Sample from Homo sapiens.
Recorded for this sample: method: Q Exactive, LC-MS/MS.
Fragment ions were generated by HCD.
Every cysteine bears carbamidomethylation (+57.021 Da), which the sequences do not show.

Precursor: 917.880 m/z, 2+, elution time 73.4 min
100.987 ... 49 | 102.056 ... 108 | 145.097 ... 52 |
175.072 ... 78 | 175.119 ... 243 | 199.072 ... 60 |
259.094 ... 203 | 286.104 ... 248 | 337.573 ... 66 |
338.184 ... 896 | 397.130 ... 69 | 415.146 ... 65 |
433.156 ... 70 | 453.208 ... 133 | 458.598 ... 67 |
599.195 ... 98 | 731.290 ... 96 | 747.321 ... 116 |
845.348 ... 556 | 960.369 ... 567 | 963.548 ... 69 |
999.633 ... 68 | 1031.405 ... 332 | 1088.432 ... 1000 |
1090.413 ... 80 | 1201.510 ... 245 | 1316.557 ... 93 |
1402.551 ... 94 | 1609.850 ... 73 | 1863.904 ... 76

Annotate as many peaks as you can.
175.119 y1+
338.184 y2+
453.208 y3+
731.290 y5+
845.348 y6+
960.369 y7+
1031.405 y8+
1088.432 y9+
1201.510 y10+
175.072 b2+
433.156 b4+
747.321 b7+
286.104 b3-H2O+
415.146 b4-H2O+
259.094 internal-EE
102.056 imm E

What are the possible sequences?
SSEESNLGAN[+0.9840]NYDDYR
Confidence: 95%
Runners-up: none in contention

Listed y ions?
y1, y2, y3, y5, y6, y7, y8, y9 and y10.

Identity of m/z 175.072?
What appears at m/z 175.072 is b2+, namely the first 2 residues (SS), charge 1+.